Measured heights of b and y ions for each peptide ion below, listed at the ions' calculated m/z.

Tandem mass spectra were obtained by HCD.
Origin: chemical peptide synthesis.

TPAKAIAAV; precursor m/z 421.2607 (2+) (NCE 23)
118.086 56 y1
189.123 45 y2
199.108 13 b2
260.160 6 y3
270.145 3 b3
327.203 16 b7(2+)
362.721 42 b8(2+)
370.737 92 y8(2+)
373.245 1 y4
469.277 7 b5
572.377 5 y6
582.361 17 b6
643.414 32 y7
653.398 64 b7
724.435 100 b8
740.466 14 y8

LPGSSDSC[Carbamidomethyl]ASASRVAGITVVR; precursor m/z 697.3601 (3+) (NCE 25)
175.119 19 y1
211.144 19 b2
268.166 6 b3
355.198 14 b4
442.230 4 b5
564.846 5 y11(2+)
643.881 4 y13(2+)
688.317 26 b14(2+)
723.896 7 y14(2+)
767.412 25 y15(2+)
824.925 15 y16(2+)
859.412 8 b18(2+)
868.441 27 y17(2+)
911.957 17 y18(2+)
940.468 100 y19(2+)
958.481 5 b20(2+)
988.995 22 y20(2+)

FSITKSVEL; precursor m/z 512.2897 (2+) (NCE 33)
132.102 97 y1
235.108 75 b2
261.145 10 y2
348.192 3 b3
360.213 3 y3
395.239 3 y7(2+)
447.245 6 y4
449.239 12 b4
575.340 49 y5
577.334 9 b5
676.388 100 y6
763.435 10 b7
789.472 57 y7
876.504 55 y8
892.477 19 b8

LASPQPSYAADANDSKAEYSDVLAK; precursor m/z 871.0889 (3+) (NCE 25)
147.113 3 y1
185.128 20 b2
218.150 5 y2
272.160 16 b3
273.168 2 y5(2+)
331.234 5 y3
369.213 1 b4
430.302 6 y4
497.272 14 b5
545.329 1 y5
562.303 1 y10(2+)
594.325 1 b6
605.819 6 y11(2+)
632.361 2 y6
663.333 1 y12(2+)
681.357 1 b7
720.354 1 y13(2+)
755.873 6 y14(2+)
795.425 3 y7
813.386 4 y15(2+)
844.400 1 b17(2+)
844.420 1 b8
848.905 5 y16(2+)
884.423 7 y17(2+)
915.457 1 b9
924.467 2 y8
965.955 4 y18(2+)
995.504 5 y9
1009.471 5 y19(2+)
1057.997 100 y20(2+)
1101.521 1 b11
1122.027 4 y21(2+)
1123.599 1 y10
1170.553 15 y22(2+)
1210.631 2 y11
1214.069 6 y23(2+)
1249.588 1 y24(2+)
1325.658 1 y12
1439.701 1 y13
1510.738 1 y14
1625.765 1 y15
1696.802 1 y16

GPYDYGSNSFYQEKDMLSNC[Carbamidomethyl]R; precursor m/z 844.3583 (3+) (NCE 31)
155.081 100 b2
175.119 26 y1
318.145 26 b3
335.150 12 y2
433.172 48 b4
449.193 15 y3
512.239 7 y8(2+)
536.225 53 y4
576.760 5 y9(2+)
596.235 10 b5
640.790 6 y10(2+)
649.309 37 y5
780.349 64 y6
795.856 4 y12(2+)
839.372 18 y13(2+)
895.376 72 y7
896.393 37 y14(2+)
939.909 19 y15(2+)
968.420 72 y16(2+)
1023.471 55 y8
1041.941 9 b18(2+)
1049.952 39 y17(2+)
1098.963 16 b19(2+)
1107.465 30 y18(2+)
1152.514 38 y9
1188.997 14 y19(2+)
1280.572 38 y10
1443.635 36 y11
1590.704 16 y12

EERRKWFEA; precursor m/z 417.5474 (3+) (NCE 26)
219.098 2 y2
259.092 1 b2
286.151 1 b4(2+)
350.198 4 b5(2+)
443.238 13 b6(2+)
496.775 5 y7(2+)
516.772 40 b7(2+)
561.296 1 y8(2+)
581.294 100 b8(2+)